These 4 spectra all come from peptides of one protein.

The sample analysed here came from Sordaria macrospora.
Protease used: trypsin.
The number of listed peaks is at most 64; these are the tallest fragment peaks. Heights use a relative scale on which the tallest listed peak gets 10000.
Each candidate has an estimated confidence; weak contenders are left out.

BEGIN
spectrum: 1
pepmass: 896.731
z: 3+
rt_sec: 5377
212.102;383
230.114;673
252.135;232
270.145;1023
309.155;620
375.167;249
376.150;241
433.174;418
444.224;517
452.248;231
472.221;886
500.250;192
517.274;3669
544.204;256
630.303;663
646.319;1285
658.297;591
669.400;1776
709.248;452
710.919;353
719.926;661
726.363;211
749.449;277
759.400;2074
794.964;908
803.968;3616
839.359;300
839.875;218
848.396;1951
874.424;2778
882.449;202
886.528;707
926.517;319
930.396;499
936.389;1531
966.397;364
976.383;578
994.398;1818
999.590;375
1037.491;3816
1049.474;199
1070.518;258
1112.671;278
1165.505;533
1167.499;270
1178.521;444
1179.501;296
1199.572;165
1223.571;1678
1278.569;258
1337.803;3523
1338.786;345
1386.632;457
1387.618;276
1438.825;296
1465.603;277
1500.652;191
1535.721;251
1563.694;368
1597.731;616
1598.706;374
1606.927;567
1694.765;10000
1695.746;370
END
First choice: M[Oxidation]EGPYDWVPPNYWYDIEPSASR, secure, 99%
Peak identities: 517.274 -> y5, 646.319 -> y6, 759.400 -> y7, 874.424 -> y8, 1037.491 -> y9, 1223.571 -> y10, 1386.632 -> y11, 1597.731 -> y13, 709.248 -> b6, 994.398 -> b8, 1465.603 -> b12, 500.250 -> y5-NH3, 930.396 -> b8-CH4SO, 976.383 -> b8-H2O, 966.397 -> a8, 212.102 -> int PN, 309.155 -> int PPN, 375.167 -> int PNY, 376.150 -> int PYD, 433.174 -> int GPYD, 472.221 -> int PPNY, 658.297 -> int PPNYW

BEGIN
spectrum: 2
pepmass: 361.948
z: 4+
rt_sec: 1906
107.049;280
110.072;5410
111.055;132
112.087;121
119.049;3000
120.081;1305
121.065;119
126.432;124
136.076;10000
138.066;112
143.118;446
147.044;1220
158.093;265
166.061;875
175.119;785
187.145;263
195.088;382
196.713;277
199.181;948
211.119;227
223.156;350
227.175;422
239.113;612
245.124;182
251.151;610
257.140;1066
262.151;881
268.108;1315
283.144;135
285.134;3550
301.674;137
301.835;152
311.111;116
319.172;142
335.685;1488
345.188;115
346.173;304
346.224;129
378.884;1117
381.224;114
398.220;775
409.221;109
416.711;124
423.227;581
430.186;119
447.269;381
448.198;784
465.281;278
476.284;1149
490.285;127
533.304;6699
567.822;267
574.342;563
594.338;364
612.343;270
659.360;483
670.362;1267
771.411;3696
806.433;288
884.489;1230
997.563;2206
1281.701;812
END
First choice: YFHLITHGITSR, secure, 99%
Peak identities: 175.119 -> y1, 262.151 -> y2, 476.284 -> y4, 533.304 -> y5, 670.362 -> y6, 335.685 -> y6++, 771.411 -> y7, 884.489 -> y8, 567.822 -> y10++, 378.884 -> y10+++, 1281.701 -> y11, 448.198 -> b3, 158.093 -> y1-NH3, 245.124 -> y2-NH3, 345.188 -> y3-H2O, 346.173 -> y3-NH3, 490.285 -> y9-H2O++, 430.186 -> b3-H2O, 283.144 -> a2, 195.088 -> int HG, 199.181 -> int LI-CO, 211.119 -> int TH-CO, 223.156 -> int HL-CO, 227.175 -> int LI, 239.113 -> int TH, 251.151 -> int HL, 257.140 -> int FH-CO, 285.134 -> int FH, 398.220 -> int FHL, 409.221 -> int ITHG, 465.281 -> int HLIT, 110.072 -> Imm-H, 112.087 -> Imm-R-NH3, 120.081 -> Imm-F, 136.076 -> Imm-Y

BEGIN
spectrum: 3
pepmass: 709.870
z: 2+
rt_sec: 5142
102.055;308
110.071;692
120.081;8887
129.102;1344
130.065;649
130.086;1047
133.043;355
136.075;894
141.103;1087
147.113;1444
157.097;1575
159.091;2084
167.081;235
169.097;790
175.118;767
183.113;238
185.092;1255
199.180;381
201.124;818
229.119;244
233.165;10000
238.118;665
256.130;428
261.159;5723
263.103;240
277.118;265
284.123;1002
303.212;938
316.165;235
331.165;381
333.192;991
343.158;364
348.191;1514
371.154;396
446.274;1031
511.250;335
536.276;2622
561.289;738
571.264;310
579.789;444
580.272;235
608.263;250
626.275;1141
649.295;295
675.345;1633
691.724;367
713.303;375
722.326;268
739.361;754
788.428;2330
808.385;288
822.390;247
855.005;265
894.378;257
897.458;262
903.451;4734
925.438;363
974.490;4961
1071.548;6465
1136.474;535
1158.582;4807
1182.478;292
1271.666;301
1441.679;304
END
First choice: FLSPADLNDLWK, secure, 99%
Peak identities: 147.113 -> y1, 333.192 -> y2, 446.274 -> y3, 675.345 -> y5, 788.428 -> y6, 903.451 -> y7, 974.490 -> y8, 1071.548 -> y9, 536.276 -> y9++, 1158.582 -> y10, 579.789 -> y10++, 1271.666 -> y11, 261.159 -> b2, 348.191 -> b3, 129.102 -> y1-H2O, 130.086 -> y1-NH3, 316.165 -> y2-NH3, 233.165 -> a2, 141.103 -> int PA-CO, 157.097 -> int SP-CO, 167.081 -> int SP-H2O, 169.097 -> int PA, 183.113 -> int LS-H2O, 185.092 -> int SP, 201.124 -> int LS, 229.119 -> int DL, 238.118 -> int SPA-H2O, 256.130 -> int SPA, 284.123 -> int PAD, 343.158 -> int DLN, 371.154 -> int SPAD, 511.250 -> int PADLN, 626.275 -> int PADLND, 120.081 -> Imm-F, 159.091 -> Imm-W

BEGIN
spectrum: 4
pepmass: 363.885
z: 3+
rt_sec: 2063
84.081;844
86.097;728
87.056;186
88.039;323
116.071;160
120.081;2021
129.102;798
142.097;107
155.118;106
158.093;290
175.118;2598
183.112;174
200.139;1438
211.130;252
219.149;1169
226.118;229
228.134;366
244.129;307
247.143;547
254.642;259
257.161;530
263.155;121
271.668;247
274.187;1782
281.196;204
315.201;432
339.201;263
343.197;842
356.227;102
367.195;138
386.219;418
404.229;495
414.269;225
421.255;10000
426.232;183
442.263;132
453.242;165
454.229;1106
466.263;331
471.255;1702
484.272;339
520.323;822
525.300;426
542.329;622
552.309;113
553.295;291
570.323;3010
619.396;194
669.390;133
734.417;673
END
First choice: NIKDVVFVR, secure, 99%
Peak identities: 175.118 -> y1, 274.187 -> y2, 421.255 -> y3, 211.130 -> y3++, 520.323 -> y4, 619.396 -> y5, 734.417 -> y6, 228.134 -> b2, 356.227 -> b3, 471.255 -> b4, 570.323 -> b5, 669.390 -> b6, 158.093 -> y1-NH3, 257.161 -> y2-NH3, 404.229 -> y3-NH3, 339.201 -> b3-NH3, 453.242 -> b4-H2O, 454.229 -> b4-NH3, 552.309 -> b5-H2O, 553.295 -> b5-NH3, 87.056 -> a1, 200.139 -> a2, 542.329 -> a5, 219.149 -> int VF-CO, 244.129 -> int KD, 247.143 -> int VF, 343.197 -> int KDV, 442.263 -> int KDVV, 84.081 -> Imm-K-NH3, 86.097 -> Imm-L/I, 88.039 -> Imm-D, 120.081 -> Imm-F

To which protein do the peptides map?
Exo-1,4-beta-D-glucosaminidase (SMACR_05835, A0A8S8ZJT7).

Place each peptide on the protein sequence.
YFHLITHGITSR (125-136), MEGPYDWVPPNYWYDIEPSASR (514-535), FLSPADLNDLWK (561-572), NIKDVVFVR (744-752).

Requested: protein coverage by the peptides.
55 of 912 residues, which is 6%.